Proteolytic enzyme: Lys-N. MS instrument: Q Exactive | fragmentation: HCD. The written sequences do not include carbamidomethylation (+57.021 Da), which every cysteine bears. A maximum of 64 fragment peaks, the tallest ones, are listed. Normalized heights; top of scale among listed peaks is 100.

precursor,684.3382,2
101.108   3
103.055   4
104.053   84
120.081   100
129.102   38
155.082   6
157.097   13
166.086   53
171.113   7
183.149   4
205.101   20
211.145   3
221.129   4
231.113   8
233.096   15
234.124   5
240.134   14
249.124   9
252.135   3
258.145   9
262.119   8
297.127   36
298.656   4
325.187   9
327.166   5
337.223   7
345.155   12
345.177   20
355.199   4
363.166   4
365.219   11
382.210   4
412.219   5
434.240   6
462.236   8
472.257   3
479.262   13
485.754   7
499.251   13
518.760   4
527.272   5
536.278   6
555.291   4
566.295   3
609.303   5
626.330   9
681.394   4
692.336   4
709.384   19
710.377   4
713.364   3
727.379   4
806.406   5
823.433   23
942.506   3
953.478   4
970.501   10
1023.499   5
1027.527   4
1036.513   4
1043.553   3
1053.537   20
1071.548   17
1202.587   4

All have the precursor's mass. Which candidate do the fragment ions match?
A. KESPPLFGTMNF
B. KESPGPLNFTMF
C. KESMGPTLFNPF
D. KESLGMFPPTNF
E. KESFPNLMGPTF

Answer: B
b and y ions that find a matching peak: 6 for A, 16 for B, 5 for C, 5 for D and 5 for E.

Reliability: 99%
Peak assignments: immonium F at 120.081 | immonium M at 104.053 | y1 at 166.086 | y2 at 297.127 | b8 at 823.433 | int. TM-CO at 205.101 | b3 at 345.177 | b10-H2O at 1053.537 | b7 at 709.384 | b10 at 1071.548 | int. TM at 233.096 | b2-H2O at 240.134 | b5 at 499.251 | int. PGPLN at 479.262 | int. NFT-H2O at 345.155 | int. PGPL at 365.219 | b9 at 970.501 | int. PGPLNF at 626.330 | int. PLN at 325.187 | int. FT at 249.124 | b2 at 258.145 | int. FT-H2O at 231.113 | int. NF at 262.119 | b9(2+) at 485.754 | b10(2+) at 536.278 | int. PG at 155.082 | y9 at 1023.499 | b8-NH3 at 806.406 | b3-H2O at 327.166 | b10-H2O(2+) at 527.272 | int. NF-CO at 234.124 | b8(2+) at 412.219 | b11 at 1202.587 | int. PL-CO at 183.149 | b6(2+) at 298.656 | int. NFT at 363.166 | b7(2+) at 355.199 | b9-NH3 at 953.478 | a7 at 681.394 | int. FT-CO at 221.129 | int. GPLN at 382.210 | a10 at 1043.553 | int. PGP at 252.135 | a1 at 101.108 | int. PL at 211.145 | int. PLNF at 472.257 | a9 at 942.506